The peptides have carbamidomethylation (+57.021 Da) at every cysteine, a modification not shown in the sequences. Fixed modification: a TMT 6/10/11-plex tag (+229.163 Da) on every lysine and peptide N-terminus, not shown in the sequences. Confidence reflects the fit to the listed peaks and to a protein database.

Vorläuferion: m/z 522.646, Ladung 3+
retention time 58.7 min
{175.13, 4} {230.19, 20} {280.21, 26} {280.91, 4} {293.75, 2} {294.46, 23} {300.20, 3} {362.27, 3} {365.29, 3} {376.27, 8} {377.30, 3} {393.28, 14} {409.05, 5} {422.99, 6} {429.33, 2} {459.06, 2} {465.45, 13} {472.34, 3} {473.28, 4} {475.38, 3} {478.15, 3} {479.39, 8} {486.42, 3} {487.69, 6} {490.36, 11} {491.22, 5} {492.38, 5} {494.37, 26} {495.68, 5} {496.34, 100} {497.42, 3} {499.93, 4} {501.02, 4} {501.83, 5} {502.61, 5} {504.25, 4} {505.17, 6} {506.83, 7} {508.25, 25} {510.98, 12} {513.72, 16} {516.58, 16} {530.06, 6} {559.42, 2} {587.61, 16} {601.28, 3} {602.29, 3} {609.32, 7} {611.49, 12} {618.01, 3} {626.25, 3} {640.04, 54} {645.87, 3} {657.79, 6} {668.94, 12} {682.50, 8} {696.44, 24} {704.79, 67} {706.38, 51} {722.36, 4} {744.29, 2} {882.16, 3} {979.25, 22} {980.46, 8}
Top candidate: KPCITYGLR
Match confidence: very strong
Runners-up: -
Modified residues: only the fixed ones; Elemental formula: C65[13C]8H122N16[15N]2O17S; Monoisotopic mass: 1564.9165 Da; Matched intensity: 30%; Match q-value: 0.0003; Source protein: Cytosolic non-specific dipeptidase (CNDP2, Q96KP4); Species: Homo sapiens
Annotation: {"175.13": "y1", "508.25": "y4", "609.32": "y5", "722.36": "y6", "979.25": "y8", "490.36": "y8^2", "587.61": "b1", "294.46": "b1^2", "479.39": "b4^2", "611.49": "b6^2", "640.04": "b7^2", "696.44": "b8^2", "559.42": "a1", "516.58": "precursor-H2O^3"}

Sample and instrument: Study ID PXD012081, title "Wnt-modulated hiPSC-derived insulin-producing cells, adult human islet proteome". Taxon: Homo sapiens. The sample: run type: fraction series; material: hiPSC-derived pancreatic endocrine cells and adult pancreatic islets (mixed in TMT pool); extract: basic pH reversed-phase peptide fraction. The protein sample was treated with trypsin for digestion. Measured on Orbitrap Fusion (CID). The fragment scans are low resolution (about ±0.5 m/z).